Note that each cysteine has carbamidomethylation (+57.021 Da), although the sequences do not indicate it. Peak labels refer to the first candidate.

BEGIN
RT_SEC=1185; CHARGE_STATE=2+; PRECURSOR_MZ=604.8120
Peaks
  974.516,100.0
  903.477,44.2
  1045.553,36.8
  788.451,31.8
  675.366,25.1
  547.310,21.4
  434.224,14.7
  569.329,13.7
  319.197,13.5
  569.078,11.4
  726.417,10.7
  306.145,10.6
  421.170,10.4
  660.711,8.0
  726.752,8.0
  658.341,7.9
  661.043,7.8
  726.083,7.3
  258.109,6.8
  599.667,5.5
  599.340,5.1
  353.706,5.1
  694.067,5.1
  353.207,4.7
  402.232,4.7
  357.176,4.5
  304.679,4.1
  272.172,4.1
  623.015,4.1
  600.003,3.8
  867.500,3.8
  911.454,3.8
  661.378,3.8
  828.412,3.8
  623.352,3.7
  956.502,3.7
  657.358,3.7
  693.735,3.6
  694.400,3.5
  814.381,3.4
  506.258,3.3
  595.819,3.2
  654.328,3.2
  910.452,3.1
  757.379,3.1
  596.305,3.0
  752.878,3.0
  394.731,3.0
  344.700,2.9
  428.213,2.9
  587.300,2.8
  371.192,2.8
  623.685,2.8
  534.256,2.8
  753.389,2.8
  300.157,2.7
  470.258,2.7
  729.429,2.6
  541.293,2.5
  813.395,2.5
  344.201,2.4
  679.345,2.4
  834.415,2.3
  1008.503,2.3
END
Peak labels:
258.109 → internal AAD
300.157 → internal ADL
306.145 → b3+
319.197 → y3+
357.176 → internal DLQ
371.192 → internal AADL
394.731 → y7++
421.170 → b4+
428.213 → internal ADLQ
434.224 → y4+
470.258 → internal DLQL
506.258 → a5+
534.256 → b5+
547.310 → y5+
657.358 → y6-H2O+
658.341 → y6-NH3+
675.366 → y6+
788.451 → y7+
903.477 → y8+
956.502 → y9-H2O+
974.516 → y9+
1045.553 → y10+
Candidate: YAADLQLDTAK
Certainty: 99%
PTMs: none
Precursor error: +0.8 ppm
Cleavages seen: 8 of 10
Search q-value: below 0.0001
Protein's organism: Myxococcus xanthus
Measured neutral mass: 1207.609 Da
Order taken from the database: T9-K11

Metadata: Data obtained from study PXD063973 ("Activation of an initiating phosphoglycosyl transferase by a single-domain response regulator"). The specimen is from Myxococcus xanthus DK 1622. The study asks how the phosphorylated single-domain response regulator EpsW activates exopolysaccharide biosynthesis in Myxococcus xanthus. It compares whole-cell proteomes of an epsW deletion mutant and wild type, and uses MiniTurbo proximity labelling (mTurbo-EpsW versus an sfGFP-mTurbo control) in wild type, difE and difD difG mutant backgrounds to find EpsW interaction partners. Recorded for this sample: strain: DK1622 background; material: cells. The digestion used trypsin. MS/MS on Orbitrap Exploris 480, fragmentation by HCD.